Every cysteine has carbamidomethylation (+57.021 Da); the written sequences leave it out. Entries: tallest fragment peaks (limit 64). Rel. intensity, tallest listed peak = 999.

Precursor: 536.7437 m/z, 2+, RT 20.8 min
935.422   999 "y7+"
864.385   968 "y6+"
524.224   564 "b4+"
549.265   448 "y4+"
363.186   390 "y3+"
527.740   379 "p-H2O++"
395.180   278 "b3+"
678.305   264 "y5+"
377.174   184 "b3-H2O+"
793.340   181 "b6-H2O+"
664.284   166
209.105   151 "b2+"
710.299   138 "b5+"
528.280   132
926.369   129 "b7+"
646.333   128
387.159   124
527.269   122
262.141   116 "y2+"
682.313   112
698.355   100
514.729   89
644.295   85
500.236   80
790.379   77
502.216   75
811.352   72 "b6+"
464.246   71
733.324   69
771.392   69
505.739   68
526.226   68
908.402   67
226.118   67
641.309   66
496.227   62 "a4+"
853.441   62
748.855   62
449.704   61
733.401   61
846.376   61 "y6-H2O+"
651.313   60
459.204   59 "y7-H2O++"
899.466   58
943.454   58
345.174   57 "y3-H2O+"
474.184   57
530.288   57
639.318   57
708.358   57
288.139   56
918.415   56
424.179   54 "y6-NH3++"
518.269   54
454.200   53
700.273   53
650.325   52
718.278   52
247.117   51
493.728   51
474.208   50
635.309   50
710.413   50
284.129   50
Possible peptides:
1. HAWEWTDK: 99%
PTMs: none
Calculated monoisotopic mass: 1071.4774 Da
Intensity explained: 64%
Cleavages seen: 7 of 7
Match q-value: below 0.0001

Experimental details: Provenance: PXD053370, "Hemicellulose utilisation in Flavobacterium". The sample is from Flavobacterium sp. F52. Experimental condition: strain: DSM2064 (UW101); material: whole cells; medium: minimal A medium with xyloglucan. Protease used: trypsin. Spectra from Orbitrap Fusion.